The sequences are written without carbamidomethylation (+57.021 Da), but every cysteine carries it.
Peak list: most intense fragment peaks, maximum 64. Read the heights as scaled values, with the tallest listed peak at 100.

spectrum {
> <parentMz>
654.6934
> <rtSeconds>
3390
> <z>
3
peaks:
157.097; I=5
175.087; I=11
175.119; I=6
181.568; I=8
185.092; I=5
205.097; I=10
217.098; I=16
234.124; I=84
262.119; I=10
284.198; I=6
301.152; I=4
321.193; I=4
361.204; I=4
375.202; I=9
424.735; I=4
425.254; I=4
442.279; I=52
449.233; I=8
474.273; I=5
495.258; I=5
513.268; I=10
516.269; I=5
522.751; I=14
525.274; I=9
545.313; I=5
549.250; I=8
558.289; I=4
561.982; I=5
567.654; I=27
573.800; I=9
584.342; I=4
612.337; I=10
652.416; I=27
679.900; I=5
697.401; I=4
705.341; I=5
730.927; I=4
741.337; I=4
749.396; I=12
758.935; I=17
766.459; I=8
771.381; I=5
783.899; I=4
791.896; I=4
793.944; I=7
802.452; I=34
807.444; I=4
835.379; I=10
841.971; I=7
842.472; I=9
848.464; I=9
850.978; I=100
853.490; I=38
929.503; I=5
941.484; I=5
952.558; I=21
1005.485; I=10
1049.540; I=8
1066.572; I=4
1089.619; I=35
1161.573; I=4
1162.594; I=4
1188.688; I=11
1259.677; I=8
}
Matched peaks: y1 (175.119); y4 (442.279); y6 (652.416); y7 (766.459); y8 (853.490); y9 (952.558); y10 (1089.619); y10^2 (545.313); y11 (1188.688); y12^2 (679.900); y14^2 (758.935); y15^2 (802.452); y16^2 (850.978); y16^3 (567.654); b2 (262.119); y4-NH3 (425.254); y15-NH3^2 (793.944); y16-H2O^2 (841.971); y16-NH3^2 (842.472); a2 (234.124); PS-CO internal (157.097); PS internal (185.092); VSN internal (301.152); PSGTK[Acetyl] internal (513.268); PSGTK[Acetyl]V internal (612.337)
Rank 1: NFPSGTK[Acetyl]VHVSNPIPLGR
ID confidence: very high
Modifications: acetylation on K7
Explained intensity: 68%
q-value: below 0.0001
Protein: Homoserine kinase (THR1, P17423)
Observed mass: 1961.058 Da
Order taken from the database: N1-F2, G5-T6, P13-I14, P15-G17

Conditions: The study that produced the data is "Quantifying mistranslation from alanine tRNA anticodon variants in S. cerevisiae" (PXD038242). Sample from Saccharomyces cerevisiae. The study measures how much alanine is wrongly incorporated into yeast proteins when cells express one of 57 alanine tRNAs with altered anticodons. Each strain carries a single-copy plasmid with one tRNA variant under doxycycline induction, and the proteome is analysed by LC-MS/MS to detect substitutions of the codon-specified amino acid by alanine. Digestion enzyme: trypsin. The spectra come from Orbitrap Eclipse, and fragmentation was by HCD.